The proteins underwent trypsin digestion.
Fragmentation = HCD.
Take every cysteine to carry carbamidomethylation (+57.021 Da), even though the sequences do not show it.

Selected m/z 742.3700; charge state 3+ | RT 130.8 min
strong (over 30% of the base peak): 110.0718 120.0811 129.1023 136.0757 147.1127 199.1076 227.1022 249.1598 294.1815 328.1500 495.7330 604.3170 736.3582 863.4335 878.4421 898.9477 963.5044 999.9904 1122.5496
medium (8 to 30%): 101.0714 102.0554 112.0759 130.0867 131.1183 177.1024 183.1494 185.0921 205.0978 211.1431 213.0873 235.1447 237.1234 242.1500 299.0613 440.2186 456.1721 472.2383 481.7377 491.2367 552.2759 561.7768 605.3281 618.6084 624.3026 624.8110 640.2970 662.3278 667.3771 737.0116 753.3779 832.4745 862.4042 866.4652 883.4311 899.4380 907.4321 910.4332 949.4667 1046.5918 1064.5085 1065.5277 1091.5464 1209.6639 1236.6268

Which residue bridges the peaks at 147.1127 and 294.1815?
Peak-to-peak difference 147.0688; matches phenylalanine (F), residue mass 147.0684.

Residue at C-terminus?
The residue is lysine (K).

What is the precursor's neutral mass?
2224.088 Da, calculated as (m/z − 1.00728) × 3.

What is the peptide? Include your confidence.
  PETTAPGAHQLPDNEPYIFK, high, 99%

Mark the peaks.
101.07	imm. Q
102.06	imm. E
110.07	imm. H
120.08	imm. F
129.10	y1-H2O
130.09	y1-NH3
136.08	imm. Y
147.11	y1
183.15	int(LP-CO)
185.09	int(PD-CO)
199.11	a2
211.14	int(LP)
213.09	int(PD)
227.10	b2
242.15	int(QL)
294.18	y2
328.15	b3
456.17	int(PDNE)
491.24	int(PGAHQ)
495.73	b10++
552.28	b11++
561.78	y9++
604.32	int(PGAHQL)
667.38	y5
736.36	prec-H2O+++
862.40	b9
863.43	y15++
898.95	y16++
949.47	y17++
999.99	y18++
1064.51	y19++
1122.55	y9

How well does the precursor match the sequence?
Taking 742.3673 as the calculated m/z, the error equals +3.6 ppm.

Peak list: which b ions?
b2, b3, b9, b10 and b11.